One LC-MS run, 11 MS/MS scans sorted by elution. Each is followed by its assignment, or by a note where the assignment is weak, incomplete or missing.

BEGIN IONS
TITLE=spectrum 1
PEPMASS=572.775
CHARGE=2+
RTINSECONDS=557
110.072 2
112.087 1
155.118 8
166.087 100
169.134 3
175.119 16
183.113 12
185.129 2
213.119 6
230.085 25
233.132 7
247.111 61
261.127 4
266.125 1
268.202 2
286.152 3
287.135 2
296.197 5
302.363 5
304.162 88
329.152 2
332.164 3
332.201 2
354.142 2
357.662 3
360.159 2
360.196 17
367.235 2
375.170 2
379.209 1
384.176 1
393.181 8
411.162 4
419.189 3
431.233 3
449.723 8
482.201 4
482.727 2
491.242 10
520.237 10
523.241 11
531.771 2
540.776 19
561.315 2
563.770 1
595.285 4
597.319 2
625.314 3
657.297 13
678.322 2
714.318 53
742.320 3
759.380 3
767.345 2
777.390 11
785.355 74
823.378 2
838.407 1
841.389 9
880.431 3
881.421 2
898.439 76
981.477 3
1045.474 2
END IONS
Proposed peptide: VM[Oxidation]IAGHTDER, secure, 99%
What each peak is: H immonium 110.072; R-NH3 immonium 112.087; y1 175.119; b2-CH4SO 183.113; int IA 185.129; int M[Oxidation]I-CO 233.132; b2 247.111; int M[Oxidation]I 261.127; int AGH 266.125; y2-H2O 286.152; y2-NH3 287.135; b3-CH4SO 296.197; y2 304.162; y5++ 329.152; int M[Oxidation]IA 332.164; a3 332.201; int HTD 354.142; y6++ 357.662; b3 360.196; b4-CH4SO 367.235; int IAGH 379.209; y7-H2O++ 384.176; y7++ 393.181; int GHTD 411.162; y3 419.189; b4 431.233; y8++ 449.723; y9-CH4SO++ 491.242; y4 520.237; y9++ 523.241; parent-CH4SO++ 540.776; b6-CH4SO 561.315; parent-H2O++ 563.770; a6 597.319; b6 625.314; y5 657.297; y6 714.318; y7-H2O 767.345; b8-CH4SO 777.390; y7 785.355; b8-H2O 823.378; b8 841.389; y8-H2O 880.431; y8-NH3 881.421; y8 898.439; y9-CH4SO 981.477; y9 1045.474

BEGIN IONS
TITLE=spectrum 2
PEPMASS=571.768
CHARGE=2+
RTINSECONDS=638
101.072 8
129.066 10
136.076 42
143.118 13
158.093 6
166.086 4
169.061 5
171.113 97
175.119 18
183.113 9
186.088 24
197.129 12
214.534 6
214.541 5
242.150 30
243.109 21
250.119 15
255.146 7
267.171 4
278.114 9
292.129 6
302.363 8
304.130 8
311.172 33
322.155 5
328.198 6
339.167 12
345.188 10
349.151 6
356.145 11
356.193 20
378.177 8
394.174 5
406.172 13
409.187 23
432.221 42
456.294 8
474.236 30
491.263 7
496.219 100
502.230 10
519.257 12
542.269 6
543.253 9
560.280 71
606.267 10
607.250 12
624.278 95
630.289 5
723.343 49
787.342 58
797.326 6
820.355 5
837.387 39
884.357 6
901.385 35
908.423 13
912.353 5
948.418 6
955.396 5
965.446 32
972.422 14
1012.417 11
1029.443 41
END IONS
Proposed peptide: LGANYQSSM[Oxidation]R, secure, 99%
What each peak is: Q immonium 101.072; int GA 129.066; Y immonium 136.076; a2 143.118; y1-NH3 158.093; b2 171.113; y1 175.119; int AN 186.088; b3 242.150; int GAN 243.109; int NY-CO 250.119; int NY 278.114; int YQ 292.129; y5-NH3++ 304.130; y2 322.155; a4 328.198; b4-NH3 339.167; y3-CH4SO 345.188; int ANY 349.151; b4 356.193; y6++ 394.174; int NYQ 406.172; y3 409.187; y4-CH4SO 432.221; a5 491.263; y4 496.219; b5-NH3 502.230; b5 519.257; y5-CH4SO 560.280; y5-H2O 606.267; y5-NH3 607.250; y5 624.278; b6-NH3 630.289; y6-CH4SO 723.343; y6 787.342; y7-CH4SO 837.387; y7-NH3 884.357; y7 901.385; y8-CH4SO 908.423; y8-NH3 955.396; y9-CH4SO 965.446; y8 972.422; y9-NH3 1012.417; y9 1029.443

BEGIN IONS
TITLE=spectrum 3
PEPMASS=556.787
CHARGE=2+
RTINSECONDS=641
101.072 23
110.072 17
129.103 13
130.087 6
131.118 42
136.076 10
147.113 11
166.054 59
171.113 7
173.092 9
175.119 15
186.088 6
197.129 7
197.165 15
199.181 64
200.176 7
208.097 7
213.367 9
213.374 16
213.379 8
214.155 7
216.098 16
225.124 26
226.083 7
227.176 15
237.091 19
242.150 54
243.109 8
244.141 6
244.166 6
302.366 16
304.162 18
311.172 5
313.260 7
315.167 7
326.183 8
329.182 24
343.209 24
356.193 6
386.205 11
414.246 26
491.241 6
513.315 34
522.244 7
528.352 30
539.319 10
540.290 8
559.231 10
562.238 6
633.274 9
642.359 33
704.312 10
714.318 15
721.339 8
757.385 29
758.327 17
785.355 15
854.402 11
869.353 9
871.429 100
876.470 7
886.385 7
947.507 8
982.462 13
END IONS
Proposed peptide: not identified

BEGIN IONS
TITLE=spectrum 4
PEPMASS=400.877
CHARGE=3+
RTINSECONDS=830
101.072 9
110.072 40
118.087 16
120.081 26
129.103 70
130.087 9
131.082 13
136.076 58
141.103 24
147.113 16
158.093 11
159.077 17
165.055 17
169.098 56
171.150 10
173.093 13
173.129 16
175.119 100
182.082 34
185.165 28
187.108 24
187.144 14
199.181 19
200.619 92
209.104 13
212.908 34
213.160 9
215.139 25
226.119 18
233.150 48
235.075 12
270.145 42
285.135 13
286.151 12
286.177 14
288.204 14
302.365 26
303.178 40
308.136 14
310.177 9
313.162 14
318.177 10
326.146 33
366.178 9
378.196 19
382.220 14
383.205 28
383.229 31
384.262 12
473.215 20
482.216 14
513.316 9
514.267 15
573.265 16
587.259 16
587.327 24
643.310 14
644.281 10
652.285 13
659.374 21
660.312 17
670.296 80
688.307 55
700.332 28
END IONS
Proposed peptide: unknown

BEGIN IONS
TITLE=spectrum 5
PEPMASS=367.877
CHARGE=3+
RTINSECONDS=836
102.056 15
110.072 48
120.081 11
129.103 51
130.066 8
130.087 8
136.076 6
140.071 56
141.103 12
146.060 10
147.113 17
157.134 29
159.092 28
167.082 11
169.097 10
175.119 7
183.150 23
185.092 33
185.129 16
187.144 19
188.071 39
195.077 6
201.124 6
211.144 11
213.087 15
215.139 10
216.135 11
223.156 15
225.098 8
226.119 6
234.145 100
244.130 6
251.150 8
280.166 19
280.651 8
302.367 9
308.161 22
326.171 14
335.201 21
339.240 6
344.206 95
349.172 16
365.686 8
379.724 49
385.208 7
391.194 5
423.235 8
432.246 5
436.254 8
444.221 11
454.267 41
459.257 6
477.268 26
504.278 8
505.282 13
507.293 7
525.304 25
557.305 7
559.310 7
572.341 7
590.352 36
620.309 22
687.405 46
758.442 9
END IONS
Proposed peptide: no reliable match

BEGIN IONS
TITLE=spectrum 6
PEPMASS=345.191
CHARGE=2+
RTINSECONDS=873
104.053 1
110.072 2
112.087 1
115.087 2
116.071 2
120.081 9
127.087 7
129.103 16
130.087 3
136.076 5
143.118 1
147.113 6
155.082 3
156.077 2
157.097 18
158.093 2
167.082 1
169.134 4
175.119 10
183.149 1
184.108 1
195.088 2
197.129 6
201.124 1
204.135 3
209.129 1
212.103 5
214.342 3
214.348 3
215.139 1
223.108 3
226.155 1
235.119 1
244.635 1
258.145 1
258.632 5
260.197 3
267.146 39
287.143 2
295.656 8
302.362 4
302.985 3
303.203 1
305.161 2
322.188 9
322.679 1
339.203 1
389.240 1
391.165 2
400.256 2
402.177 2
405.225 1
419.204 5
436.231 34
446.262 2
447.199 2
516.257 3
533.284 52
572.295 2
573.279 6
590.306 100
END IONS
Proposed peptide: unidentified

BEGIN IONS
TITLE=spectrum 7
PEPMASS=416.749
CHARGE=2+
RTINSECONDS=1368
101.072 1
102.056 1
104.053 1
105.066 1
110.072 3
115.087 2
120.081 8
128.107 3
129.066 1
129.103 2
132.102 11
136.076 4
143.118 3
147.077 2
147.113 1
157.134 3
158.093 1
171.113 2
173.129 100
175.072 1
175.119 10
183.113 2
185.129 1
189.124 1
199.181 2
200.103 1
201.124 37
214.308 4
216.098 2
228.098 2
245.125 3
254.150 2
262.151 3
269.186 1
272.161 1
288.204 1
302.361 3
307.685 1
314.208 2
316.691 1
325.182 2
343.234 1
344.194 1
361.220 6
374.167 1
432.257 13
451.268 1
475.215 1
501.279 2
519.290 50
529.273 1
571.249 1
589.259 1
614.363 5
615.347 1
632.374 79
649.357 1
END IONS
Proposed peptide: SILSAVSR, probable, 95%
What each peak is: int AV-CO 143.118; y1-NH3 158.093; int AV 171.113; a2 173.129; y1 175.119; b2-H2O 183.113; b2 201.124; y2-NH3 245.125; int LSA-H2O 254.150; y2 262.151; int LSA 272.161; y6-H2O++ 307.685; b3 314.208; y6++ 316.691; y3-NH3 344.194; y3 361.220; y4 432.257; y5-H2O 501.279; y5 519.290; y6-H2O 614.363; y6-NH3 615.347; y6 632.374

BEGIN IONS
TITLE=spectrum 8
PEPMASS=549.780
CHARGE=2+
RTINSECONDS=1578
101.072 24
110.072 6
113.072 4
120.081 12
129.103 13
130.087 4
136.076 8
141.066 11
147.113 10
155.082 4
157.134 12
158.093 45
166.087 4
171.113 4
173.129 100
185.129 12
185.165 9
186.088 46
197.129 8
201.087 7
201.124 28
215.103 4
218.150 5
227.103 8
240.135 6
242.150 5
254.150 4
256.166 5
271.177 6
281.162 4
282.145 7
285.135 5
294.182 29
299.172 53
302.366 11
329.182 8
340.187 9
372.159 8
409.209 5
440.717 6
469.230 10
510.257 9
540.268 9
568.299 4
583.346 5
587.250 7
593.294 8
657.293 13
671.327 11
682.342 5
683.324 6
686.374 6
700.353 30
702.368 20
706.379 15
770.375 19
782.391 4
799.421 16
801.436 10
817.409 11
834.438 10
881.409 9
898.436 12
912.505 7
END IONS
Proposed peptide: SLQIM[Oxidation]TDFK, secure, 99%
What each peak is: Q immonium 101.072; F immonium 120.081; y1-H2O 129.103; y1-NH3 130.087; y1 147.113; a2 173.129; b2 201.124; y2 294.182; b3 329.182; y3 409.209; y7-H2O++ 440.717; y4 510.257; y5-CH4SO 593.294; y5 657.293; y6-CH4SO 706.379; y6 770.375; y7-CH4SO 834.438; y7-NH3 881.409; y7 898.436

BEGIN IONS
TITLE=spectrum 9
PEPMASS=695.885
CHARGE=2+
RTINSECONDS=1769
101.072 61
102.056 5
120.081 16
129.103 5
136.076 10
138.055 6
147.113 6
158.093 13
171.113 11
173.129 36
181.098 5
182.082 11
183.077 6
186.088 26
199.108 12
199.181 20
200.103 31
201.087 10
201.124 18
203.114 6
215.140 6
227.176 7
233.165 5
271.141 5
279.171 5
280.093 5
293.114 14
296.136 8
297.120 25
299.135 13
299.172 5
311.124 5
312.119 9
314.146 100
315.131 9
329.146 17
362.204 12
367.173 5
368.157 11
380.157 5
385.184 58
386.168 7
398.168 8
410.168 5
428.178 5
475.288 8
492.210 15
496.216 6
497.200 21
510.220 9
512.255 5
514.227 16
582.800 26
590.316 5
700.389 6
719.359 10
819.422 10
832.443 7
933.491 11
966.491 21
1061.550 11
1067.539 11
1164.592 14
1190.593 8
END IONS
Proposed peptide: ILPTFSEQISQK, probable, 95%
What each peak is: Q immonium 101.072; E immonium 102.056; F immonium 120.081; y1-H2O 129.103; y1 147.113; a2 199.181; b2 227.176; y3 362.204; y4 475.288; y10++ 582.800; y7 819.422; y8 966.491; y9 1067.539; y10 1164.592
Likely also present: SLEGATLEDLGSAK, 2+, precursor 695.86. Ions: b2 201.124; y6 590.316; y7 719.359; y8 832.443; y9 933.491; y11 1061.550; y12 1190.593

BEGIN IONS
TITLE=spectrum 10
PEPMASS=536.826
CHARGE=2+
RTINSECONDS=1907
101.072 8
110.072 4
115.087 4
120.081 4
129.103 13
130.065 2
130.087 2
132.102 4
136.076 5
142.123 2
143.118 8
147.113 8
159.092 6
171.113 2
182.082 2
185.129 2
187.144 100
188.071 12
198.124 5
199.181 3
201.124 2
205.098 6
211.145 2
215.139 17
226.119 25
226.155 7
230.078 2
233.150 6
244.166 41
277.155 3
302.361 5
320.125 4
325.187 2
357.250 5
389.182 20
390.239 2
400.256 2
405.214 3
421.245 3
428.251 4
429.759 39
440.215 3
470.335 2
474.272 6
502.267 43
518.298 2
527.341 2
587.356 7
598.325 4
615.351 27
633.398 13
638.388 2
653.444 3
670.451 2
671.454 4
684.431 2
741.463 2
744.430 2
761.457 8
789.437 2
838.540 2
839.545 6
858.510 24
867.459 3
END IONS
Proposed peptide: TLPQYLIPK, secure, 99%
What each peak is: Q immonium 101.072; y1-H2O 129.103; y1-NH3 130.087; Y immonium 136.076; y1 147.113; a2 187.144; int PQ-CO 198.124; int LP 211.145; b2 215.139; int PQ 226.119; y2-H2O 226.155; y2 244.166; int YL 277.155; y3 357.250; int PQY 389.182; int YLI 390.239; int QYL 405.214; y7-NH3++ 421.245; y7++ 429.759; y4 470.335; int LPQY 502.267; int QYLI 518.298; int PQYLI 615.351; y5 633.398; y6-NH3 744.430; y6 761.457; y7 858.510

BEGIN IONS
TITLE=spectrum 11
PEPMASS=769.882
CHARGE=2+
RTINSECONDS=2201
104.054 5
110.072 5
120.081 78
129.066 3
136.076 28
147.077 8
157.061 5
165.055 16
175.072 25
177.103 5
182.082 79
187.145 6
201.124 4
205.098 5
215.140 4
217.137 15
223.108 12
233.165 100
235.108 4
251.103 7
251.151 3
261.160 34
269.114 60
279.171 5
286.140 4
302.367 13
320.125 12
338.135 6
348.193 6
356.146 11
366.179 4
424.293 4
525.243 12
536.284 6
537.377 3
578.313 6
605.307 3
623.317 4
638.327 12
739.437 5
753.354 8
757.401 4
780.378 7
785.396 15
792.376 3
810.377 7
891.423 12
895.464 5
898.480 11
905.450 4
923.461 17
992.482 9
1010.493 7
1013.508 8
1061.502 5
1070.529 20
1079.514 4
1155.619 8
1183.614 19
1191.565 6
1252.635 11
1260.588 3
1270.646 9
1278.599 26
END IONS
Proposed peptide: no peptide assigned

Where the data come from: The sample was prepared from Legionella pneumophila. Enzymatic digestion was performed using trypsin. Instrument: Q Exactive, HCD.